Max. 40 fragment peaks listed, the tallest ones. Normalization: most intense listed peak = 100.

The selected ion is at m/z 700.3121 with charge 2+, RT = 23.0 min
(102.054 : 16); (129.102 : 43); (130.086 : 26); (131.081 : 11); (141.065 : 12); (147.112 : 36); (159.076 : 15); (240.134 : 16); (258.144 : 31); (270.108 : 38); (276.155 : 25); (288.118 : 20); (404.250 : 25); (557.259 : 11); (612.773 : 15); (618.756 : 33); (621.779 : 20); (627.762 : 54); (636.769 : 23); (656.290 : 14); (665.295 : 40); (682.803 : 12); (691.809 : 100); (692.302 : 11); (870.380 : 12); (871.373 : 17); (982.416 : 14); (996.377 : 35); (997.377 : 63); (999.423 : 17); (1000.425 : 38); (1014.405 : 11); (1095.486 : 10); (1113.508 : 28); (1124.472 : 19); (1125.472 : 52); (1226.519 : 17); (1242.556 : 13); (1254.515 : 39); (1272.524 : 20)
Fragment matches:
m/z 102.054: Imm-E
m/z 129.102: y1-H2O
m/z 130.086: y1-NH3
m/z 131.081: a2
m/z 141.065: b2-H2O
m/z 147.112: y1
m/z 159.076: b2
m/z 258.144: y2-H2O
m/z 270.108: b3-H2O
m/z 276.155: y2
m/z 288.118: b3
m/z 404.250: y3
m/z 996.377: b9
m/z 999.423: y8
m/z 1095.486: y9-NH3
m/z 1124.472: b10
Top hit: ASELEEEADKEK with a sodium ion in place of a proton (+21.982 Da); the site is not settled
Probability correct: 90%
Alternatives: n/a
Precursor neutral mass: 1398.610 Da

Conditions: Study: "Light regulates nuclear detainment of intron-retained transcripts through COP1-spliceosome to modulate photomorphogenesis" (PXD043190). The biological source of the sample is Arabidopsis thaliana. The sample was digested using trypsin. Note that the data were acquired on Orbitrap Fusion with HCD fragmentation.